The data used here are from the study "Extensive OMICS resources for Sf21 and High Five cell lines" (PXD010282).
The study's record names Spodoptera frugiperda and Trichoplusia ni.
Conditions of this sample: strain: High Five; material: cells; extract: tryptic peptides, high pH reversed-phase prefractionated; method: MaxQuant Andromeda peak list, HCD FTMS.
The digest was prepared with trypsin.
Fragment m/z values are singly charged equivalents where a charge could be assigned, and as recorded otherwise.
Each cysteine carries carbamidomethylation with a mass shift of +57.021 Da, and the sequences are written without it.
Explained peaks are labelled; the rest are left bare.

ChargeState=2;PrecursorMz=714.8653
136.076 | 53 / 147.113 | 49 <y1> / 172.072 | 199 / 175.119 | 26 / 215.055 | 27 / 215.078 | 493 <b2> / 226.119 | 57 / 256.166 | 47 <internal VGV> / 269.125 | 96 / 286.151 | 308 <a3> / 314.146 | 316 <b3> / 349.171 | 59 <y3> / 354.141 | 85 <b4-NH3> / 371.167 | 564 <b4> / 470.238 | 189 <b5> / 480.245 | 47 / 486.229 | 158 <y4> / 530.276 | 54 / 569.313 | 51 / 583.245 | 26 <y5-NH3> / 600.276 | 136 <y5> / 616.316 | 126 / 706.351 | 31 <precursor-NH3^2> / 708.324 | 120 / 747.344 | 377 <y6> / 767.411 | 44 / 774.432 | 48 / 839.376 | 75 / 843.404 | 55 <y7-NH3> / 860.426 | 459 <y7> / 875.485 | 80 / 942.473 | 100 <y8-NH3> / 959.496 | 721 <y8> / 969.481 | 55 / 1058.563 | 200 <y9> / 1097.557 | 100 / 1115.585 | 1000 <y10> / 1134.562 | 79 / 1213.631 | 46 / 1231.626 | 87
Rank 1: (carb)-GNVGVVIFNHSDK
P(correct): 0.85
Could also be: anything else - 0.15
PTMs: carbamylation on the N-terminus
Mass error: +0.2 ppm
Organism: Trichoplusia ni
Neutral mass: 1427.716 Da
Order not fixed by the main ion series: G1-N2, S11-D12